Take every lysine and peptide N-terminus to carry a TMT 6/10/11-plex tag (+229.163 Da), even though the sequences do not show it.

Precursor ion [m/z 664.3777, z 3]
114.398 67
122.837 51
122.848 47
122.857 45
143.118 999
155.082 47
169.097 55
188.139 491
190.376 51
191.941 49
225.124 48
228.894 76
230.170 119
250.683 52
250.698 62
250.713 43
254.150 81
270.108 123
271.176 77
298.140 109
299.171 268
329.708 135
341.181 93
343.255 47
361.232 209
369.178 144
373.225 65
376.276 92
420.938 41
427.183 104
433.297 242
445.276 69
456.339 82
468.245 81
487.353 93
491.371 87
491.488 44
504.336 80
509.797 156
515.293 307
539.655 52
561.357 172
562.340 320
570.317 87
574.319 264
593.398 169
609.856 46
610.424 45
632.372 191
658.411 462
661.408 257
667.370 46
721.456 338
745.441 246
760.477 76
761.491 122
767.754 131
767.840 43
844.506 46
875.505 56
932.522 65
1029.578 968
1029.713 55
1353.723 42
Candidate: IIHQPAEEVSPGGAK
Probability: 90%
Next best: none
Formula: C83[13C]8H149N21[15N]2O26; Monoisotopic mass: 1990.1253 Da; Intensity explained: 33%; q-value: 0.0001
Annotated peaks: y1 376.276 | y3 504.336 | y4 561.357 | y5 658.411 | y5^2 329.708 | y6 745.441 | y6^2 373.225 | y7 844.506 | b1 343.255 | b2 456.339 | b3 593.398 | b4 721.456 | b4^2 361.232 | b6^2 445.276 | b7^2 509.797 | b8^2 574.319 | b10^2 667.370 | int. PAE 298.140 | int. VSPG 341.181 | int. PAEE 427.183 | whole tag 230.170

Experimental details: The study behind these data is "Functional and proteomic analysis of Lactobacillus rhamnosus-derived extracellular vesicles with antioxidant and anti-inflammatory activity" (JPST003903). Biological source: Lacticaseibacillus rhamnosus. The study compares the proteomes of naturally secreted extracellular vesicles (EVs) and artificially generated cell-derived vesicles (CDVs) from a water kefir isolate of Lactobacillus rhamnosus. The vesicle types were also compared in antioxidant and anti-inflammatory cell assays. Six samples were TMT 6-plex labelled and pooled into one LC-MS/MS run. Sample details: strain: BS-Pro-8 (KCTC 15876BP); material: bacterial vesicles (extracellular vesicles and cell-derived vesicles, pooled); method: TMT 6-plex, nano-LC C18, Orbitrap Exploris 480; tmt channels: extracellular vesicles and cell-derived vesicles. Protease: trypsin. Precursor fragmentation: HCD.